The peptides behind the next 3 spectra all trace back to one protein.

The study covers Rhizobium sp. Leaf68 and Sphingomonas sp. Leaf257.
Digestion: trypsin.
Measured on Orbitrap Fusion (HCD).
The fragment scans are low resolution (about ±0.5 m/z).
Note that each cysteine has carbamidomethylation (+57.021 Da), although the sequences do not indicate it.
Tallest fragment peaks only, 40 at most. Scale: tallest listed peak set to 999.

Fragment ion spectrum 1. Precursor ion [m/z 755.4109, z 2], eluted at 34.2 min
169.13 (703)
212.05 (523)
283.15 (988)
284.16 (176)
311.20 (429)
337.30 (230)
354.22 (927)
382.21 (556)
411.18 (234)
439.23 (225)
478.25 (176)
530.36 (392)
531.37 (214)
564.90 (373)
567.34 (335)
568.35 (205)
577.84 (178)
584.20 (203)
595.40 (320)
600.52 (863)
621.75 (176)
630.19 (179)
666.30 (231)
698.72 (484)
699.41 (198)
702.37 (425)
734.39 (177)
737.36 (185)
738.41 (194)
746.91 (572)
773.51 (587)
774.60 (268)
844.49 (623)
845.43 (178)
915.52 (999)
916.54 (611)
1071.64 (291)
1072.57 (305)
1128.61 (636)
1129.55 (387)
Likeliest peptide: GGPVAGGVAAAGDRLNK (0.99)
Labelled peaks: 530.36 (y4+), 702.37 (y6+), 773.51 (y7+), 844.49 (y8+), 915.52 (y9+), 1071.64 (y11+), 1128.61 (y12+), 564.90 (y12++), 600.52 (y13++), 698.72 (y15++), 212.05 (b3+), 311.20 (b4+), 382.21 (b5+), 439.23 (b6+), 595.40 (b8+), 666.30 (b9+), 737.36 (b10+), 478.25 (b7-H2O+), 283.15 (a4+), 354.22 (a5+), 411.18 (a6+), 774.60 (y7+ 13C), 845.43 (y8+ 13C), 916.54 (y9+ 13C), 1129.55 (y12+ 13C)

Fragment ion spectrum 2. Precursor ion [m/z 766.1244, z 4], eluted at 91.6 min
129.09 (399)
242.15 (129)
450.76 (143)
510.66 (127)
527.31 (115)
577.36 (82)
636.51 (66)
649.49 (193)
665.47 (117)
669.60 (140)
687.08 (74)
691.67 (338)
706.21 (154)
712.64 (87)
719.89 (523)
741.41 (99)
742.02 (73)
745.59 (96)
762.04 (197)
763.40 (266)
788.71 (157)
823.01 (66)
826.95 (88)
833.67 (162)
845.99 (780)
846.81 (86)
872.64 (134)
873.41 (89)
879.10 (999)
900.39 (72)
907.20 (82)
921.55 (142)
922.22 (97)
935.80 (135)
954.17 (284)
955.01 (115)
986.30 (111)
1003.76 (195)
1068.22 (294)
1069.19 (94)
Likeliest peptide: ADLKVGDEVEVYVDRVENMHGEAMLSR (0.99)
Labelled peaks: 577.36 (y5+), 706.21 (y6+), 763.40 (y7+), 900.39 (y8+), 450.76 (y8++), 687.08 (y12++), 510.66 (y13+++), 823.01 (y14++), 872.64 (y15++), 954.17 (y16++), 636.51 (y16+++), 1003.76 (y17++), 669.60 (y17+++), 1068.22 (y18++), 712.64 (y18+++), 745.59 (y19+++), 788.71 (y20+++), 826.95 (y21+++), 845.99 (y22+++), 879.10 (y23+++), 921.55 (y24+++), 527.31 (b5+)

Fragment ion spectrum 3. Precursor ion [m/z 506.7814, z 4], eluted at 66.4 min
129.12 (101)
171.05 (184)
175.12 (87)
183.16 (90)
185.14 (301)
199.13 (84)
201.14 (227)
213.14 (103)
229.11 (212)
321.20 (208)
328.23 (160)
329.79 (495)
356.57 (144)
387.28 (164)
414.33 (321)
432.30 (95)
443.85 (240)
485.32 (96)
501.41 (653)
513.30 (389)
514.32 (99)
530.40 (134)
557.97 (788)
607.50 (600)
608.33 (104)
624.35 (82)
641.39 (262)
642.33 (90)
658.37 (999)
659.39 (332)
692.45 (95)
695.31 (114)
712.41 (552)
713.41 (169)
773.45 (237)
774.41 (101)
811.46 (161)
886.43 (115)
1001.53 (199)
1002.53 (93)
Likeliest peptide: KGEVVQAVVLDIDPEKER (0.99)
Labelled peaks: 175.12 (y1+), 432.30 (y3+), 658.37 (y5+), 329.79 (y5++), 773.45 (y6+), 387.28 (y6++), 886.43 (y7+), 443.85 (y7++), 1001.53 (y8+), 501.41 (y8++), 557.97 (y9++), 607.50 (y10++), 692.45 (y12++), 414.33 (b4+), 513.30 (b5+), 641.39 (b6+), 321.20 (b6++), 712.41 (b7+), 811.46 (b8+), 624.35 (b6-NH3+), 695.31 (b7-NH3+), 485.32 (a5+), 514.32 (b5+ 13C), 642.33 (b6+ 13C), 659.39 (y5+ 13C), 713.41 (b7+ 13C), 774.41 (y6+ 13C), 1002.53 (y8+ 13C)

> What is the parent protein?
30S ribosomal protein S1 (rpsA, A0A147J5T8, Sphingomonas sanguinis).

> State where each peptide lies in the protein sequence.
ADLKVGDEVEVYVDRVENMHGEAMLSR (67-93), KGEVVQAVVLDIDPEKER (418-435), GGPVAGGVAAAGDRLNK (446-462).

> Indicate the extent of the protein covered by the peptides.
62 of 569 amino acid residues (11%).